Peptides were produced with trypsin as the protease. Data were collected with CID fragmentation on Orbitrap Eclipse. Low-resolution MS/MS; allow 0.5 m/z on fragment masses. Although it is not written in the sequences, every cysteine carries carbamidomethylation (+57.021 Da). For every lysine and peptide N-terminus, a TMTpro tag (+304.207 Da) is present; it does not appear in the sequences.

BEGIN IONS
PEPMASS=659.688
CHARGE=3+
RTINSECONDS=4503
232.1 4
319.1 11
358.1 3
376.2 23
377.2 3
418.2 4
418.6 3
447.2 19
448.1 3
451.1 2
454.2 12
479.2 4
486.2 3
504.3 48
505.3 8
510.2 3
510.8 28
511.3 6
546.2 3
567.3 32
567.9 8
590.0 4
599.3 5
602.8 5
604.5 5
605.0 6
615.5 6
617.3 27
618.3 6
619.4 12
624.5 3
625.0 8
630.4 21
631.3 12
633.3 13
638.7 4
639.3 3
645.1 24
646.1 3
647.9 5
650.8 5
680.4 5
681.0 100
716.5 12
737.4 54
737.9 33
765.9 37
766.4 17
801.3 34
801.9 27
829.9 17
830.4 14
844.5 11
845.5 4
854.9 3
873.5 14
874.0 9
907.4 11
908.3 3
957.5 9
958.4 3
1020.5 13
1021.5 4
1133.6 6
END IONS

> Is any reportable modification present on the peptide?
Negative.

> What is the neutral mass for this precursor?
Take the m/z, subtract 1.00728, multiply what remains by 3, and you get 1976.042 Da.

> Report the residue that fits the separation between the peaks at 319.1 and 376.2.
Observed difference: 57.1. Matching residue: glycine (G). Residue mass: 57.0.

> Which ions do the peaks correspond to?
y2 = 232.1, y3 = 319.1, y4 = 376.2, y4 M+1 = 377.2, y5 = 447.2, y5 M+1 = 448.1, b6++ = 454.2, y10++ = 479.2, y6-H2O = 486.2, y6 = 504.3, y6 M+1 = 505.3, b7++ = 510.8, b8++ = 567.3, y7-H2O = 599.3, y7 = 617.3, y7 M+1 = 618.3, b3 = 619.4, b10++ = 681.0, y8 = 716.5, b11++ = 737.4, b12++ = 765.9, b13++ = 801.3, b14++ = 829.9, y9 = 844.5, y9 M+1 = 845.5, b15++ = 873.5, b6 = 907.4, b6 M+1 = 908.3, y10 = 957.5, y10 M+1 = 958.4, b7 = 1020.5, b7 M+1 = 1021.5, b8 = 1133.6

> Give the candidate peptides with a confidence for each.
NAECGAIIQVIGAGSGR
Confidence: 99%

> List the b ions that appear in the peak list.
b3, b6, b7, b8, b10, b11, b12, b13, b14 and b15.

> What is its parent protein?
DNA topoisomerase (ATP-hydrolyzing) (KY5_5956, A0A291QHL7), residues 526 to 542; number of other genes with the same peptide: 1.

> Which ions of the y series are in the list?
y2, y3, y4, y5, y6, y7, y8, y9 and y10.